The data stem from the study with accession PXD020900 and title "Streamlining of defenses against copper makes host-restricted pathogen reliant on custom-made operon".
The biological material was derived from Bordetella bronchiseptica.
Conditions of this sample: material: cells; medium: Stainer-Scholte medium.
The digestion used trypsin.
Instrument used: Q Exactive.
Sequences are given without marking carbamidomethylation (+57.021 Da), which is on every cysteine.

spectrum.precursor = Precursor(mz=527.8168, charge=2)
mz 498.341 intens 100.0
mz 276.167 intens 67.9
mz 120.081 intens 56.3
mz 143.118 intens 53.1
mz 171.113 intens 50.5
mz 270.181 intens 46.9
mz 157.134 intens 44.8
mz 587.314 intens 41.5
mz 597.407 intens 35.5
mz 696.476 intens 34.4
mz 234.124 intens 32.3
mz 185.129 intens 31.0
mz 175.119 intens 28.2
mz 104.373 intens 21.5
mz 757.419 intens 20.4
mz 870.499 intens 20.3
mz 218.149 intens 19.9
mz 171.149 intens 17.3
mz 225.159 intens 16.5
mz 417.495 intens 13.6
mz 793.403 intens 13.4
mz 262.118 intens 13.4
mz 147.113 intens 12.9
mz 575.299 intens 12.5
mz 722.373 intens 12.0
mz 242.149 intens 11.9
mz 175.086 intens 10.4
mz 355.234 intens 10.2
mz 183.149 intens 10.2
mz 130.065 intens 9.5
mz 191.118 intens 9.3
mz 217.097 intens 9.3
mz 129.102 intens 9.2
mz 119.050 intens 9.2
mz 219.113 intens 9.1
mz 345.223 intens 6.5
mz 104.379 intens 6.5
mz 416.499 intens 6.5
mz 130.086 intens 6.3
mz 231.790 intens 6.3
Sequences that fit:
* ALLGLPVDTR (near certain)
Molecular formula: C47H83N13O14 | Calculated mass: 1053.6182 Da | Explained intensity: 28% | Cleavages seen: 6 of 9 | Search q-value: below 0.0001 | From protein: Formate-dependent phosphoribosylglycinamide formyltransferase (purT, Q7WEY0) | Protein positions: 318-327 | Protein's organism: Bordetella bronchiseptica | Neutral mass: 1053.619 Da
Fragment ions:
157.134 a2
175.119 y1
185.129 b2
276.167 y2
355.234 b4
587.314 y5
757.419 y7
870.499 y8